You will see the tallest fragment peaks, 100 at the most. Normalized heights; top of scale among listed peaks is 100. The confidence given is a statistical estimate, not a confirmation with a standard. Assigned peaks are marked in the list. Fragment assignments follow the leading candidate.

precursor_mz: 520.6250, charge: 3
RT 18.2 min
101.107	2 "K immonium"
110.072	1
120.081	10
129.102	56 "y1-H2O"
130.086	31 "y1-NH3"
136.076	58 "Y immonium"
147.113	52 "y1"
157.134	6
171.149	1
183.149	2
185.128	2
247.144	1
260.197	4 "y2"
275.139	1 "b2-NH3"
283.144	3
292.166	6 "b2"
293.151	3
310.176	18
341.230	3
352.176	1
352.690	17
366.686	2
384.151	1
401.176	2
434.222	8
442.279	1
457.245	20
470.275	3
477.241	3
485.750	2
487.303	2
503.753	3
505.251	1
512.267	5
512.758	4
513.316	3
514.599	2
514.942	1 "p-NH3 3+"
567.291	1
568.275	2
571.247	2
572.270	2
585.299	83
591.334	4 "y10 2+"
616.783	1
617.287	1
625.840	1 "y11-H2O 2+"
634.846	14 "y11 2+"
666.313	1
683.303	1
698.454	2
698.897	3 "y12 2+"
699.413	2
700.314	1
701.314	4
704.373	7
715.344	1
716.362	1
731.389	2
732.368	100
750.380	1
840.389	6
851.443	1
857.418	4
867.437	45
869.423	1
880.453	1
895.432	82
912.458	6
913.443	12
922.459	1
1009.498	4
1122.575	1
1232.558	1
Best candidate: YKSPDRDPVIEIK
How sure: 90%
Modifications: none
Formula: C70H114N18O22
Matched intensity: 31%
Bond coverage: 5 of 12
Residues whose order the peaks leave open: P4-E11
Another precursor seems to contribute: ALREDFYK (2+), giving 185.128 b2, 310.176 y2, 341.230 b3, 457.245 y3, 470.275 b4, 572.270 y4, 585.299 b5, 701.314 y5, 732.368 b6, 857.418 y6, 895.432 b7

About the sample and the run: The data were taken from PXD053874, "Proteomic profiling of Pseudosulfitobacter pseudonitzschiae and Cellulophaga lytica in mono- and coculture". Species listed for the study: Cellulophaga lytica and Pseudosulfitobacter pseudonitzschiae. Sample conditions: material: cells from agar colonies; medium: RMAR agar (1.2% agar). Digestion enzyme: trypsin. Recorded with HCD fragmentation (instrument: Orbitrap Exploris 480).